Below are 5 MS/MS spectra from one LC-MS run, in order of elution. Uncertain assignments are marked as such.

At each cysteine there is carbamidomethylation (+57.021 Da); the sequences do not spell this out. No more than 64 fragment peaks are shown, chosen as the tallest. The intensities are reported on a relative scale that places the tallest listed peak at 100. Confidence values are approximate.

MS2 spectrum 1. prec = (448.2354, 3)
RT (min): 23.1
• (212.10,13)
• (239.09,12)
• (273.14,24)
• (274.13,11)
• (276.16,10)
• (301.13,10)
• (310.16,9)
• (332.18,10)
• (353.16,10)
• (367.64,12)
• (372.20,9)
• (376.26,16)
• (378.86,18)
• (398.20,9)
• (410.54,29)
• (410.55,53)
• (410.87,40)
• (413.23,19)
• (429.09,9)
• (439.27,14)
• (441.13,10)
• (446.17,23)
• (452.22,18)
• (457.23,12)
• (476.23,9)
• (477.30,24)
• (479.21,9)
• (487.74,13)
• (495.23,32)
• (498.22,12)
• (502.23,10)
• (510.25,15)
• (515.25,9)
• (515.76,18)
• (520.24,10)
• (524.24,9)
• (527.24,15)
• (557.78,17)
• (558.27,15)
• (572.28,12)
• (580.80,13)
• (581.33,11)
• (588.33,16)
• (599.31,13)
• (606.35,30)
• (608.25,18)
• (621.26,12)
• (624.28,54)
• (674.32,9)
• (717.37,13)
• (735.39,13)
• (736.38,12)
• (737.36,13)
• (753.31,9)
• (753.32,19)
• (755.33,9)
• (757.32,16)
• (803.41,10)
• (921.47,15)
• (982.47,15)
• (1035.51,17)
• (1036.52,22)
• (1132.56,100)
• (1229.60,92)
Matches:
1. IPPNWEETK(+14.02)SK (80%)
2. IPPNWEETKSK(+14.02) (5%)
The site of the modification is ambiguous.
Fragment annotation for the first candidate:
• (212.10,13) <?>
• (239.09,12) <?>
• (273.14,24) <?>
• (274.13,11) <?>
• (276.16,10) <?>
• (301.13,10) <?>
• (310.16,9) <?>
• (332.18,10) <?>
• (353.16,10) <?>
• (367.64,12) <?>
• (372.20,9) <?>
• (376.26,16) <y_3>
• (378.86,18) <?>
• (398.20,9) <?>
• (410.54,29) <?>
• (410.55,53) <?>
• (410.87,40) <?>
• (413.23,19) <?>
• (429.09,9) <?>
• (439.27,14) <?>
• (441.13,10) <?>
• (446.17,23) <?>
• (452.22,18) <?>
• (457.23,12) <?>
• (476.23,9) <?>
• (477.30,24) <y_4>
• (479.21,9) <?>
• (487.74,13) <?>
• (495.23,32) <?>
• (498.22,12) <?>
• (502.23,10) <?>
• (510.25,15) <?>
• (515.25,9) <?>
• (515.76,18) <?>
• (520.24,10) <?>
• (524.24,9) <?>
• (527.24,15) <?>
• (557.78,17) <y_9-H2O++>
• (558.27,15) <y_9-NH3++>
• (572.28,12) <?>
• (580.80,13) <?>
• (581.33,11) <?>
• (588.33,16) <y_5-H2O>
• (599.31,13) <?>
• (606.35,30) <y_5>
• (608.25,18) <?>
• (621.26,12) <?>
• (624.28,54) <PPNWE internal>
• (674.32,9) <?>
• (717.37,13) <y_6-H2O>
• (735.39,13) <y_6>
• (736.38,12) <?>
• (737.36,13) <b_6>
• (753.31,9) <?>
• (753.32,19) <PPNWEE internal>
• (755.33,9) <?>
• (757.32,16) <PNWEET internal>
• (803.41,10) <?>
• (921.47,15) <y_7>
• (982.47,15) <?>
• (1035.51,17) <y_8>
• (1036.52,22) <y_8 isotope>
• (1132.56,100) <y_9>
• (1229.60,92) <y_10>

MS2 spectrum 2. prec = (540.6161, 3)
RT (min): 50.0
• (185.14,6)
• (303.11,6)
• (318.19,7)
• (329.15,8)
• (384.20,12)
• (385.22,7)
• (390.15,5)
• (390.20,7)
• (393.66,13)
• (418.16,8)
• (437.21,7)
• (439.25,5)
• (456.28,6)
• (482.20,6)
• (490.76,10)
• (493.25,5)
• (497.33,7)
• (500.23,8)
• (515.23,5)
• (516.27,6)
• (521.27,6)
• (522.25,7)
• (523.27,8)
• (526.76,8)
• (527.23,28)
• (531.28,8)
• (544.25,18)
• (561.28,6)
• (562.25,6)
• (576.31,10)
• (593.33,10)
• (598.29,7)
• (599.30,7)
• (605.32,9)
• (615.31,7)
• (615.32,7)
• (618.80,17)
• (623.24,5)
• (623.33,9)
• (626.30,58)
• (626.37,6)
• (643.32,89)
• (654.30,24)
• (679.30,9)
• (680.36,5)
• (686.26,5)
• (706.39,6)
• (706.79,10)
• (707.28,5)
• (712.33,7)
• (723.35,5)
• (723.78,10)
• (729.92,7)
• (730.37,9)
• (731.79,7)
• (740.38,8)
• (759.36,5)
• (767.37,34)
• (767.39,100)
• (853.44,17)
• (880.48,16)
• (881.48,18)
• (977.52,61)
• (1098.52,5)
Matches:
1. KWDNVPILN(+0.98)QYTK (90%)
2. KWDNVPILNQ(+0.98)YTK (10%)
The site of the modification is ambiguous.
Fragment annotation for the first candidate:
• (185.14,6) <?>
• (303.11,6) <?>
• (318.19,7) <?>
• (329.15,8) <?>
• (384.20,12) <y_6++>
• (385.22,7) <?>
• (390.15,5) <?>
• (390.20,7) <?>
• (393.66,13) <?>
• (418.16,8) <?>
• (437.21,7) <?>
• (439.25,5) <PILN(+0.98) internal>
• (456.28,6) <?>
• (482.20,6) <?>
• (490.76,10) <?>
• (493.25,5) <?>
• (497.33,7) <?>
• (500.23,8) <?>
• (515.23,5) <WDNV internal>
• (516.27,6) <?>
• (521.27,6) <y_4-H2O>
• (522.25,7) <y_4-NH3>
• (523.27,8) <?>
• (526.76,8) <?>
• (527.23,28) <b_4-NH3>
• (531.28,8) <?>
• (544.25,18) <b_4>
• (561.28,6) <?>
• (562.25,6) <?>
• (576.31,10) <?>
• (593.33,10) <?>
• (598.29,7) <?>
• (599.30,7) <?>
• (605.32,9) <b_10++>
• (615.31,7) <?>
• (615.32,7) <a_5>
• (618.80,17) <?>
• (623.24,5) <?>
• (623.33,9) <?>
• (626.30,58) <b_5-NH3>
• (626.37,6) <?>
• (643.32,89) <b_5>
• (654.30,24) <y_5>
• (679.30,9) <?>
• (680.36,5) <?>
• (686.26,5) <?>
• (706.39,6) <?>
• (706.79,10) <?>
• (707.28,5) <?>
• (712.33,7) <?>
• (723.35,5) <b_6-NH3>
• (723.78,10) <?>
• (729.92,7) <?>
• (730.37,9) <?>
• (731.79,7) <?>
• (740.38,8) <b_6>
• (759.36,5) <?>
• (767.37,34) <?>
• (767.39,100) <y_6>
• (853.44,17) <b_7>
• (880.48,16) <y_7>
• (881.48,18) <y_7 isotope>
• (977.52,61) <y_8>
• (1098.52,5) <?>

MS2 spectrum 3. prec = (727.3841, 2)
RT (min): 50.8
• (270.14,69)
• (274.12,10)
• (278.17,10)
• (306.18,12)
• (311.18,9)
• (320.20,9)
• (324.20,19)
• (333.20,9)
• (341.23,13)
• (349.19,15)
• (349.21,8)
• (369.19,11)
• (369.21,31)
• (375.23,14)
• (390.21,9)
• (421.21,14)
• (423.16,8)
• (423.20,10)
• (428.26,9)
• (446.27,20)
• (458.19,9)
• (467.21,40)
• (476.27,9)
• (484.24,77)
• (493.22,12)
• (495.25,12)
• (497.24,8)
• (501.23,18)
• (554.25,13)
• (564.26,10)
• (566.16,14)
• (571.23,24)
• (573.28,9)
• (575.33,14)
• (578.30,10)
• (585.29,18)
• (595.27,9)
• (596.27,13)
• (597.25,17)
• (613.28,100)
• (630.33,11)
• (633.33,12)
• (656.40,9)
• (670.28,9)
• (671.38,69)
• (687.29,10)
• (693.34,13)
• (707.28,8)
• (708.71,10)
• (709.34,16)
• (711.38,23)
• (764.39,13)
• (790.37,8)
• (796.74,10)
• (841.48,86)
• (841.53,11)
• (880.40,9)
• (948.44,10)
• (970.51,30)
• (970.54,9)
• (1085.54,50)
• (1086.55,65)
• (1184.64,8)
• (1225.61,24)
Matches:
1. (+27.99)-LNIDEIGPQALSR (90%)
Fragment annotation:
• (270.14,69) <?>
• (274.12,10) <?>
• (278.17,10) <?>
• (306.18,12) <?>
• (311.18,9) <?>
• (320.20,9) <?>
• (324.20,19) <?>
• (333.20,9) <?>
• (341.23,13) <?>
• (349.19,15) <?>
• (349.21,8) <?>
• (369.19,11) <?>
• (369.21,31) <b_3>
• (375.23,14) <y_3>
• (390.21,9) <?>
• (421.21,14) <?>
• (423.16,8) <?>
• (423.20,10) <?>
• (428.26,9) <y_4-H2O>
• (446.27,20) <y_4>
• (458.19,9) <?>
• (467.21,40) <b_4-NH3>
• (476.27,9) <?>
• (484.24,77) <b_4>
• (493.22,12) <?>
• (495.25,12) <?>
• (497.24,8) <?>
• (501.23,18) <?>
• (554.25,13) <?>
• (564.26,10) <?>
• (566.16,14) <?>
• (571.23,24) <?>
• (573.28,9) <?>
• (575.33,14) <?>
• (578.30,10) <?>
• (585.29,18) <?>
• (595.27,9) <b_5-H2O>
• (596.27,13) <b_5-NH3>
• (597.25,17) <?>
• (613.28,100) <b_5>
• (630.33,11) <?>
• (633.33,12) <?>
• (656.40,9) <?>
• (670.28,9) <?>
• (671.38,69) <y_6>
• (687.29,10) <?>
• (693.34,13) <?>
• (707.28,8) <?>
• (708.71,10) <?>
• (709.34,16) <b_6-NH3>
• (711.38,23) <y_7-NH3>
• (764.39,13) <?>
• (790.37,8) <?>
• (796.74,10) <?>
• (841.48,86) <y_8>
• (841.53,11) <?>
• (880.40,9) <?>
• (948.44,10) <?>
• (970.51,30) <?>
• (970.54,9) <y_9>
• (1085.54,50) <y_10>
• (1086.55,65) <y_10 isotope>
• (1184.64,8) <?>
• (1225.61,24) <?>

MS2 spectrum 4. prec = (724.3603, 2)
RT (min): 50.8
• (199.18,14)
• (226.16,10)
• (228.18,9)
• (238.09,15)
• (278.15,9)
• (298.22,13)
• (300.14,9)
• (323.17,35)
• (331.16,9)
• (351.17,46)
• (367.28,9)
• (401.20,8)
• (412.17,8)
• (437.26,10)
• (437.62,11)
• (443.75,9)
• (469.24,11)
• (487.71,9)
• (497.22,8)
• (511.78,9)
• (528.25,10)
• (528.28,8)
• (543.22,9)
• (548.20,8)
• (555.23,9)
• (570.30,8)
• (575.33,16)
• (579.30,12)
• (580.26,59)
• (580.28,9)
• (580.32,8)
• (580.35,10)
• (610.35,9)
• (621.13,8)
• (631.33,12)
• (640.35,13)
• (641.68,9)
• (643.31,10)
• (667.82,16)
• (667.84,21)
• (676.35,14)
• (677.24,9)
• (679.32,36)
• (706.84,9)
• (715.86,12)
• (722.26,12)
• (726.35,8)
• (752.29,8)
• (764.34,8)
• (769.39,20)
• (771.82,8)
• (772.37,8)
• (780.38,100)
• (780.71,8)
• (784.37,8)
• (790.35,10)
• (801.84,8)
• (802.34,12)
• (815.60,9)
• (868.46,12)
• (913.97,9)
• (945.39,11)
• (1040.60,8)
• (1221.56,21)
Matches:
1. LLAD(-18.01)CITVCAAMK (85%)
Fragment annotation:
• (199.18,14) <?>
• (226.16,10) <?>
• (228.18,9) <?>
• (238.09,15) <?>
• (278.15,9) <?>
• (298.22,13) <?>
• (300.14,9) <?>
• (323.17,35) <?>
• (331.16,9) <?>
• (351.17,46) <?>
• (367.28,9) <?>
• (401.20,8) <?>
• (412.17,8) <?>
• (437.26,10) <?>
• (437.62,11) <?>
• (443.75,9) <?>
• (469.24,11) <?>
• (487.71,9) <?>
• (497.22,8) <?>
• (511.78,9) <?>
• (528.25,10) <?>
• (528.28,8) <?>
• (543.22,9) <?>
• (548.20,8) <?>
• (555.23,9) <?>
• (570.30,8) <?>
• (575.33,16) <?>
• (579.30,12) <?>
• (580.26,59) <y_5>
• (580.28,9) <?>
• (580.32,8) <?>
• (580.35,10) <?>
• (610.35,9) <?>
• (621.13,8) <?>
• (631.33,12) <?>
• (640.35,13) <?>
• (641.68,9) <?>
• (643.31,10) <?>
• (667.82,16) <y_12++>
• (667.84,21) <?>
• (676.35,14) <?>
• (677.24,9) <?>
• (679.32,36) <y_6>
• (706.84,9) <?>
• (715.86,12) <?>
• (722.26,12) <?>
• (726.35,8) <?>
• (752.29,8) <?>
• (764.34,8) <?>
• (769.39,20) <b_7>
• (771.82,8) <?>
• (772.37,8) <?>
• (780.38,100) <y_7>
• (780.71,8) <?>
• (784.37,8) <?>
• (790.35,10) <?>
• (801.84,8) <?>
• (802.34,12) <?>
• (815.60,9) <?>
• (868.46,12) <b_8>
• (913.97,9) <?>
• (945.39,11) <?>
• (1040.60,8) <?>
• (1221.56,21) <?>

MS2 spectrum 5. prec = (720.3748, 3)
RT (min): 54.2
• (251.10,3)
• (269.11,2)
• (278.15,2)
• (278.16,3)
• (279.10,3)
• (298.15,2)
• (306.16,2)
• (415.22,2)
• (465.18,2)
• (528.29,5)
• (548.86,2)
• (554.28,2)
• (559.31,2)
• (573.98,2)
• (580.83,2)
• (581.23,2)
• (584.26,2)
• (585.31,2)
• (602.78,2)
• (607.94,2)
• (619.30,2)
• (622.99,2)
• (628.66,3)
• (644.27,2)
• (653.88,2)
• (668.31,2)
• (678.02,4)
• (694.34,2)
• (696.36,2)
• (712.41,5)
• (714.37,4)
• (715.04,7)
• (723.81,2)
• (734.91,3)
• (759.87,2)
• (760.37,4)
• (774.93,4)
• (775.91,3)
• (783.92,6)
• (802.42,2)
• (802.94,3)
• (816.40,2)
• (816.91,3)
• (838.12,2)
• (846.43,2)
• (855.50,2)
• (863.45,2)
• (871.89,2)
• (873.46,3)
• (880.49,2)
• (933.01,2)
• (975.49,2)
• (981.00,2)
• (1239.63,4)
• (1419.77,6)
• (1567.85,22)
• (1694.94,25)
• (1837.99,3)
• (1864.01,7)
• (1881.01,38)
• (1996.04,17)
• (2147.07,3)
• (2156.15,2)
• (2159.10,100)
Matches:
1. YN(+0.98)WKENLNRDIALLHMK (95%)
Fragment annotation:
• (251.10,3) <a_2>
• (269.11,2) <?>
• (278.15,2) <y_2>
• (278.16,3) <?>
• (279.10,3) <b_2>
• (298.15,2) <?>
• (306.16,2) <?>
• (415.22,2) <?>
• (465.18,2) <b_3>
• (528.29,5) <y_4>
• (548.86,2) <?>
• (554.28,2) <?>
• (559.31,2) <?>
• (573.98,2) <?>
• (580.83,2) <?>
• (581.23,2) <?>
• (584.26,2) <?>
• (585.31,2) <?>
• (602.78,2) <?>
• (607.94,2) <?>
• (619.30,2) <?>
• (622.99,2) <?>
• (628.66,3) <?>
• (644.27,2) <?>
• (653.88,2) <?>
• (668.31,2) <?>
• (678.02,4) <?>
• (694.34,2) <?>
• (696.36,2) <?>
• (712.41,5) <y_6>
• (714.37,4) <precursor-H2O+++>
• (715.04,7) <?>
• (723.81,2) <?>
• (734.91,3) <?>
• (759.87,2) <b_12++>
• (760.37,4) <?>
• (774.93,4) <?>
• (775.91,3) <?>
• (783.92,6) <y_13++>
• (802.42,2) <?>
• (802.94,3) <?>
• (816.40,2) <b_13++>
• (816.91,3) <?>
• (838.12,2) <?>
• (846.43,2) <?>
• (855.50,2) <?>
• (863.45,2) <?>
• (871.89,2) <?>
• (873.46,3) <?>
• (880.49,2) <?>
• (933.01,2) <?>
• (975.49,2) <?>
• (981.00,2) <?>
• (1239.63,4) <?>
• (1419.77,6) <?>
• (1567.85,22) <?>
• (1694.94,25) <y_14>
• (1837.99,3) <?>
• (1864.01,7) <?>
• (1881.01,38) <y_15>
• (1996.04,17) <y_16>
• (2147.07,3) <?>
• (2156.15,2) <?>
• (2159.10,100) <precursor>

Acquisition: The study characterises the host–parasite interface between Ligula intestinalis plerocercoids and their fish host, the common bream. Proteomes of tegumental washes from the parasite surface and of body cavity washes from infected and uninfected bream were compared, with each sample run in duplicate. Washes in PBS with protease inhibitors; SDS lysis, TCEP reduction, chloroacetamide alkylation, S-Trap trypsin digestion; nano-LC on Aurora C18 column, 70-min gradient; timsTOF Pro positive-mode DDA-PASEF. Recorded for this sample: extract: PBS wash with protease inhibitors. The protease here was trypsin. Run on timsTOF Pro.